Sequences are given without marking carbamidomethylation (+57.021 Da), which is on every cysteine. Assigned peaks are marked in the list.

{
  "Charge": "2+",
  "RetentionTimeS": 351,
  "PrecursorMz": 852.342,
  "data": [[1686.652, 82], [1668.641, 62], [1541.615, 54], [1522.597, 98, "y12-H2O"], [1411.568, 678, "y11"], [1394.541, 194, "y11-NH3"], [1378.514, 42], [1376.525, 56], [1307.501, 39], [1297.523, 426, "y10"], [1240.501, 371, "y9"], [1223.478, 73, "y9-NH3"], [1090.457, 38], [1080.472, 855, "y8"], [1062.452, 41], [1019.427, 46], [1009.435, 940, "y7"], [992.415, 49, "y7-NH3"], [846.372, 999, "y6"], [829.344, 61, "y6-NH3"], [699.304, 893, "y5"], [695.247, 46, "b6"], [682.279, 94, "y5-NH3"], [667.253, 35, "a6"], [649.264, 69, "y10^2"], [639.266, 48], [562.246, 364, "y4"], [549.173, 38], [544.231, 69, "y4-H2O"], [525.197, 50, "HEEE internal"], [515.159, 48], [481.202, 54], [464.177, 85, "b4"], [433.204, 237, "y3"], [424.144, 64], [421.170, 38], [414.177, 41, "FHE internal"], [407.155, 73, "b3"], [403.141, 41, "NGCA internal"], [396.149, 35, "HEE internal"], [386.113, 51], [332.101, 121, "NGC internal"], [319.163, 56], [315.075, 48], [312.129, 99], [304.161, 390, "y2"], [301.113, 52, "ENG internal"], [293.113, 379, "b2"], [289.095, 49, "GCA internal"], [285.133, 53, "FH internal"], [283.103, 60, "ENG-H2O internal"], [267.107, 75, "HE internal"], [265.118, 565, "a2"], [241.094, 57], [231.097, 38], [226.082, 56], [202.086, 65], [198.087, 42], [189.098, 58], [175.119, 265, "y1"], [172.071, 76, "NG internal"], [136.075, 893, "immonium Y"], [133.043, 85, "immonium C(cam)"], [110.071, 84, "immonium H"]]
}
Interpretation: YENGCAYFHEEER (0.99)
Theoretical neutral mass: 1702.6682 Da | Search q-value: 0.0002 | Neutral mass: 1702.669 Da

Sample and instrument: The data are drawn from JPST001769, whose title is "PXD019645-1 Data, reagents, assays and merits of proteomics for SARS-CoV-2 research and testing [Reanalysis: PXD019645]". Digestion protease: trypsin. Acquisition instrument: Orbitrap Fusion Lumos.